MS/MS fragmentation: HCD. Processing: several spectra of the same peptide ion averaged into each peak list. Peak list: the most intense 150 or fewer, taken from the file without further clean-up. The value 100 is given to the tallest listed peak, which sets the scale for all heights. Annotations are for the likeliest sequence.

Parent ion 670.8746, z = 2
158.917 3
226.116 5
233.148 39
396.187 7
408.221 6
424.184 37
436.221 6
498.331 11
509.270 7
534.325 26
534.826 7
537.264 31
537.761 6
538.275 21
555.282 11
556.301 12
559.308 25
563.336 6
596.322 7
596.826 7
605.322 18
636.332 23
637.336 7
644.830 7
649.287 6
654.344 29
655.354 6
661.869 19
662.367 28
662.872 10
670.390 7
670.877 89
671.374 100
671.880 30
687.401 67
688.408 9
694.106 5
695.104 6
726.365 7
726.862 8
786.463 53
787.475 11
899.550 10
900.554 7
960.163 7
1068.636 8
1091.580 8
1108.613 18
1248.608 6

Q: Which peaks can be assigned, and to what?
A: y2+ = 233.148; y5+ = 559.308; y6+ = 687.401; y7+ = 786.463; y8+ = 899.550; y10++ = 534.325; b6+ = 555.282; b7+ = 654.344; b11+ = 1108.613; b12++ = 605.322; b5-H2O+ = 424.184; b6-H2O+ = 537.264; b7-H2O+ = 636.332; b11-NH3+ = 1091.580; b12-H2O++ = 596.322; precursor-H2O++ = 661.869; precursor-NH3++ = 662.367; precursor++ = 670.877; int(GPA) = 226.116; y10++ M+1 = 534.826; b6-H2O+ M+1 = 538.275; b12-H2O++ M+1 = 596.826; b7-H2O+ M+1 = 637.336; b7+ M+1 = 655.354; precursor-NH3++ M+1 = 662.872; precursor++ M+1 = 671.374; precursor++ M+2 = 671.880; y6+ M+1 = 688.408; y7+ M+1 = 787.475; y8+ M+1 = 900.554

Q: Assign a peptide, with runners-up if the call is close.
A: ESGPALVKPTQTL (99%)

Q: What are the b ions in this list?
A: b6, b7, b11 and b12.

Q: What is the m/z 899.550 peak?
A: The peak at m/z 899.550 is y8+: the last 8 residues (LVKPTQTL), charge 1+.